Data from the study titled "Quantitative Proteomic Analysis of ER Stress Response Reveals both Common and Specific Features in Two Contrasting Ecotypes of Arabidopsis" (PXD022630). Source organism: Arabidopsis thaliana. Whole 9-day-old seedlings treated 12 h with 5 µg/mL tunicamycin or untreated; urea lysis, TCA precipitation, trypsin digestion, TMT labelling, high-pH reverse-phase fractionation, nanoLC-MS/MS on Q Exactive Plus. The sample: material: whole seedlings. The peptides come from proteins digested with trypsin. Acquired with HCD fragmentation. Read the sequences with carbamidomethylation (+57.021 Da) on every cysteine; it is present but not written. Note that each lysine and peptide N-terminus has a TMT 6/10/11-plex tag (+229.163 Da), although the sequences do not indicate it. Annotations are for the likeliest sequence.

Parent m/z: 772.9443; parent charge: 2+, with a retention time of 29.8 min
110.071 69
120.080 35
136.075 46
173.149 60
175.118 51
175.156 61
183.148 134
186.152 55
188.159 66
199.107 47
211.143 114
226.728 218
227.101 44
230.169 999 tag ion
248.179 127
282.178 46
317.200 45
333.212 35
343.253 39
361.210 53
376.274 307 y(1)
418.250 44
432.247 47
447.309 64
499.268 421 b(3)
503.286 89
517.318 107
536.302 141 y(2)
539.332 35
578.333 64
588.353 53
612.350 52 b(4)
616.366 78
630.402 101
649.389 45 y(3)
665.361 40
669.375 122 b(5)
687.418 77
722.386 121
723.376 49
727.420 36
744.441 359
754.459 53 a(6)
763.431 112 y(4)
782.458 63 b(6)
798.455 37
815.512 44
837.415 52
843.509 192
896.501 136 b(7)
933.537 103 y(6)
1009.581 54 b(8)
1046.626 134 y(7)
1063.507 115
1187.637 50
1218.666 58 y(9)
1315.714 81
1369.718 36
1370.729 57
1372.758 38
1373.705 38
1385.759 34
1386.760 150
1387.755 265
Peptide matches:
  PGDLGLNICK - high
Mods: only the fixed ones | Molecular formula: C62[13C]8H119N15[15N]2O19S | Monoisotopic mass: 1543.8798 Da | Mass error: -3.7 ppm | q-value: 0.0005 | Order taken from the database: G2-D3